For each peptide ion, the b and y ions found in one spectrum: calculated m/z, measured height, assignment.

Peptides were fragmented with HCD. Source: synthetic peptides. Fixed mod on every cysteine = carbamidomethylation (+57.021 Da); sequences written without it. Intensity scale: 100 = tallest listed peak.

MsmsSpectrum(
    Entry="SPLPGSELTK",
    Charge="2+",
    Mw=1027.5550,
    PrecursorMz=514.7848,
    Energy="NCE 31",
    ms2={731.393: (100, "y7"), 185.092: (43, "b2"), 366.200: (25, "y7++"), 298.176: (24, "b3"), 844.477: (12, "y8"), 147.113: (11, "y1"), 634.341: (9, "y6"), 422.742: (7, "y8++"), 471.269: (3, "y9++"), 361.245: (3, "y3"), 248.160: (3, "y2"), 577.319: (1, "y5"), 395.229: (1, "b4")}
)

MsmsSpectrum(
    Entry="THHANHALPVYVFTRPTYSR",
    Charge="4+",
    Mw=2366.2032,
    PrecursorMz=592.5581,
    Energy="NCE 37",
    ms2={743.396: (100, "y12++"), 349.660: (43, "b6++"), 645.336: (30, "y10++"), 385.178: (28, "b7++"), 239.114: (21, "b2"), 175.119: (17, "y1"), 799.938: (15, "y13++"), 694.870: (13, "y11++"), 623.315: (10, "y5"), 360.190: (9, "b10+++"), 376.173: (8, "b3"), 835.457: (8, "y14++"), 563.804: (7, "y9++"), 698.312: (7, "b6"), 769.349: (6, "b7"), 441.720: (6, "b8++"), 561.253: (5, "b5"), 514.270: (5, "y8++"), 710.373: (5, "y18+++"), 882.433: (3, "b8"), 447.210: (2, "b4"), 903.986: (2, "y15++"), 1027.532: (2, "y8")}
)

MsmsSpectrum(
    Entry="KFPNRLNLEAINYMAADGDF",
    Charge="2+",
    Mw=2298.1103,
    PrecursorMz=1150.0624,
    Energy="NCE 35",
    ms2={592.333: (100, "b10++"), 166.086: (87, "y1"), 705.896: (78, "b12++"), 1112.621: (61, "b9"), 276.171: (45, "b2"), 281.113: (45, "y2"), 648.875: (40, "b11++"), 643.367: (24, "b5"), 787.428: (23, "b13++"), 870.494: (22, "b7"), 983.578: (17, "b8"), 756.452: (15, "b6"), 453.162: (12, "y4"), 338.135: (12, "y3"), 524.199: (11, "y5"), 595.236: (7, "y6")}
)

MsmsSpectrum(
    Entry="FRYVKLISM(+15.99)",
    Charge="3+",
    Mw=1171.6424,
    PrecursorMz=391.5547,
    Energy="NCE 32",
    ms2={694.404: (100, "b5"), 304.177: (89, "b2"), 304.178: (89, "y5++"), 166.053: (82, "y1"), 467.240: (75, "b3"), 566.309: (75, "b4"), 404.247: (63, "b6++"), 253.085: (41, "y2"), 807.488: (41, "b6"), 460.789: (12, "b7++"), 504.305: (8, "b8++"), 607.348: (6, "y5"), 234.124: (5, "b3++")}
)

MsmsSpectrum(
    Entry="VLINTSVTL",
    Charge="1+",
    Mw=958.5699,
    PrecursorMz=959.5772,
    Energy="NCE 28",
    ms2={213.160: (100, "b2"), 541.334: (81, "b5"), 628.366: (62, "b6"), 440.287: (58, "b4"), 326.244: (51, "b3"), 727.435: (48, "b7"), 233.150: (31, "y2"), 828.483: (30, "b8"), 634.341: (23, "y6"), 520.298: (17, "y5"), 747.425: (15, "y7"), 332.218: (10, "y3"), 419.250: (6, "y4"), 132.102: (1, "y1")}
)

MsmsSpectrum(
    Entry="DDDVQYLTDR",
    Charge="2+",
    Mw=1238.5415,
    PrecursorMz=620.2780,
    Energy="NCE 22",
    ms2={795.400: (100, "y6"), 667.341: (76, "y5"), 346.088: (75, "b3"), 445.157: (45, "b4"), 504.278: (37, "y4"), 391.194: (36, "y3"), 573.215: (18, "b5"), 736.278: (16, "b6"), 894.468: (15, "y7"), 231.061: (14, "b2"), 1009.495: (13, "y8"), 849.362: (9, "b7"), 290.146: (9, "y2"), 398.203: (4, "y6++"), 175.119: (4, "y1"), 447.738: (4, "y7++"), 950.410: (3, "b8"), 562.765: (1, "y9++"), 1065.437: (1, "b9")}
)